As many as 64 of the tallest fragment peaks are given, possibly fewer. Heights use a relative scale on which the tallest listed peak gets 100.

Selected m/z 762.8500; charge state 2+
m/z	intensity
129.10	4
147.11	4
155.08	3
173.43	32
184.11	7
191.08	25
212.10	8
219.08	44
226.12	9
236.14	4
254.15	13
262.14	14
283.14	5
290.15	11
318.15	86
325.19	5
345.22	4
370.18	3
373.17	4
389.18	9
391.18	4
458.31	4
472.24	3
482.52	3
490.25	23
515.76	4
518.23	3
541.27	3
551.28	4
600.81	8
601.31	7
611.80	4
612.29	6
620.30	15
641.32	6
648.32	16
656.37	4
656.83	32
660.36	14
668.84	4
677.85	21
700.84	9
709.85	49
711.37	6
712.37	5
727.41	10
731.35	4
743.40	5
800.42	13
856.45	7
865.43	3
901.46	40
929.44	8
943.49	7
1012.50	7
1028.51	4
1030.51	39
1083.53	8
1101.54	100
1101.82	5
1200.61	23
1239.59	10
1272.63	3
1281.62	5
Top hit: M(ox)AVEETGMGIVEDK (99%)
Modifications: oxidation on M1
Elemental formula: C62H105N15O25S2
Error: +0.5 ppm
Intensity explained: 30%
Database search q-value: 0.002
Species: Enterocloster hominis
Neutral mass: 1523.685 Da
Residues the ladder does not order: M1-A2, E4-M8, G9-I10
Peak annotations:
y(1)-H2O	129.10
y(1)	147.11
b(2)-CH4SO	155.08
a(2)	191.08
b(2)	219.08
b(3)-CH4SO	254.15
y(2)	262.14
a(3)	290.15
b(3)	318.15
y(3)-H2O	373.17
y(3)	391.18
y(4)-H2O	472.24
y(4)	490.25
y(6)	660.36

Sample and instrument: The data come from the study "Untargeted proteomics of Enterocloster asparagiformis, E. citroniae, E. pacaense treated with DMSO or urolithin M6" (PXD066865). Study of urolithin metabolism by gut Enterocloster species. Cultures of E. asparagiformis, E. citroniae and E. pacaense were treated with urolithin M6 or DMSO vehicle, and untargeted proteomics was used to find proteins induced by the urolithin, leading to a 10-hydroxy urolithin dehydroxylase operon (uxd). Sample details: material: cell lysate; treatment: vehicle (DMSO); time: 4 h. The digestion used trypsin. Tandem mass spectra were obtained on Orbitrap Fusion.